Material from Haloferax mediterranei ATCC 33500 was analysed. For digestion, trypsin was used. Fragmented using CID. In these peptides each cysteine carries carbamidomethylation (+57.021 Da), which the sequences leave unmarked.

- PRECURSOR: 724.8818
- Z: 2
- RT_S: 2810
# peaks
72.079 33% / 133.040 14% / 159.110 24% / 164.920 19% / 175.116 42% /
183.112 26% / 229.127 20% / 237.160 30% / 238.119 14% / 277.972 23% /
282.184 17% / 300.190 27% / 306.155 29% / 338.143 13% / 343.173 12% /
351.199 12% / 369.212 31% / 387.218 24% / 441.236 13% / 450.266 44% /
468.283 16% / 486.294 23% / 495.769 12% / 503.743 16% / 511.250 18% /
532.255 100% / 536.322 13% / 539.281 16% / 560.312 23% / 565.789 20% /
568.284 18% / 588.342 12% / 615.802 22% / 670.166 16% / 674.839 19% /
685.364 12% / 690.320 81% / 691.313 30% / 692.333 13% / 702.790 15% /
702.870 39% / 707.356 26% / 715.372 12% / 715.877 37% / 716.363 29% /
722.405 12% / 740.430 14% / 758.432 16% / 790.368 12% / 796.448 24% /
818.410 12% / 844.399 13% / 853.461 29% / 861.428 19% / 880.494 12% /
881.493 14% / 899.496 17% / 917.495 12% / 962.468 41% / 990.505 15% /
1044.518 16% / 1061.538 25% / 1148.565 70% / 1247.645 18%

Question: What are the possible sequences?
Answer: [Gln->pyro-Glu]-QFISHGHVTVGGAR
Confidence in the match: very likely

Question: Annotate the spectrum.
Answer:
* 72.079 = V immonium
* 175.116 = y1
* 229.127 = y2-NH3
* 300.190 = int. VTV
* 343.173 = y4-NH3
* 495.769 = y10²⁺
* 539.281 = y11²⁺
* 560.312 = y6
* 715.877 = prec-H2O²⁺
* 716.363 = prec-NH3²⁺
* 790.368 = b7
* 796.448 = y8
* 853.461 = y9
* 990.505 = y10

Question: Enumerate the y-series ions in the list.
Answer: y1, y6, y8, y9, y10 and y11.